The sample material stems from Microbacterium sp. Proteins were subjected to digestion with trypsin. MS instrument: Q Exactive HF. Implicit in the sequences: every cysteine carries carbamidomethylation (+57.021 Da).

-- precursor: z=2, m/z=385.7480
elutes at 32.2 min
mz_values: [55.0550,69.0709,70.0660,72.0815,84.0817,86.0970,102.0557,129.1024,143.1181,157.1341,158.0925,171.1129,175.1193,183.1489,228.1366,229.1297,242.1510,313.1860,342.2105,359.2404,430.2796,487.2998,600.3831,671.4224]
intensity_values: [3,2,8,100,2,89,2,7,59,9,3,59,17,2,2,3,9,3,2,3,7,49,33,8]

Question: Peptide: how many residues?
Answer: Residue count: 8.

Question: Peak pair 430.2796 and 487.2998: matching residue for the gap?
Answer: Between the peaks lies a gap of 57.0202, matching glycine (G), for which the residue mass is 57.0215.

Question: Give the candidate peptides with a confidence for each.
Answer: VALGAIAR (very strong, 99%)

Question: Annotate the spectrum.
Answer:
* 72.0815 = imm V
* 86.0970 = imm L/I
* 143.1181 = a2
* 158.0925 = y1-NH3
* 171.1129 = b2
* 175.1193 = y1
* 229.1297 = y2-NH3
* 242.1510 = ALG internal
* 313.1860 = ALGA internal
* 342.2105 = y3-NH3
* 359.2404 = y3
* 430.2796 = y4
* 487.2998 = y5
* 600.3831 = y6
* 671.4224 = y7

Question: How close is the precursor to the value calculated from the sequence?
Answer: Error in ppm: +0.6 (calculated m/z 385.7478).

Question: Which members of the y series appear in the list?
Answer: y1, y3, y4, y5, y6 and y7.

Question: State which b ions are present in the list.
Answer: b2.